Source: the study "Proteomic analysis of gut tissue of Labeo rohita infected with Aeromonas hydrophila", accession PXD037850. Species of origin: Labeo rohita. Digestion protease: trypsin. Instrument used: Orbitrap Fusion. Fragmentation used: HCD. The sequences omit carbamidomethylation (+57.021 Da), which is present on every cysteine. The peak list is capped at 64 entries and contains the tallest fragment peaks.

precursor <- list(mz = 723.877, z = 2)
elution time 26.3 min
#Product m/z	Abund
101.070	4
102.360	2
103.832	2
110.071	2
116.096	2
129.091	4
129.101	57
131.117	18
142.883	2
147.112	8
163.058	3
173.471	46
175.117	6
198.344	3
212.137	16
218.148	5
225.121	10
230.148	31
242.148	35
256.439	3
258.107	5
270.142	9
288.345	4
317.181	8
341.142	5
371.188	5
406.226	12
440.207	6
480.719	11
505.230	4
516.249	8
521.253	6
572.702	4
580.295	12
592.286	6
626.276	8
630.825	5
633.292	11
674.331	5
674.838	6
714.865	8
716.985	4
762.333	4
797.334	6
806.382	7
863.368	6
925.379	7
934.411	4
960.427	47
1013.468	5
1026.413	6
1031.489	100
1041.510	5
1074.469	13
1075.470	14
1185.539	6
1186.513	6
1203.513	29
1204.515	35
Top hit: VSTKPQDVADSTAK
Posterior probability: 99%
Could also be: n/a
Molecular formula: C60H103N17O24 | Monoisotopic mass: 1445.7362 Da | Backbone bonds with an ion: 10 of 13 | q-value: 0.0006 | Measured neutral mass: 1445.739 Da
Matched peaks: y1+ 147.112, y2+ 218.148, y4+ 406.226, y5+ 521.253, y6+ 592.286, y8+ 806.382, y10+ 1031.489, y10++ 516.249, y11++ 580.295, y12++ 630.825, y13++ 674.331, b10+ 1041.510, y1-H2O+ 129.101, y10-H2O+ 1013.468, b3-H2O+ 270.142, precursor-H2O++ 714.865, int(STK) 317.181, int(PQD) 341.142, int(PQDV) 440.207, int(PQDVAD) 626.276, Imm-Q 101.070, y13++ isotope 674.838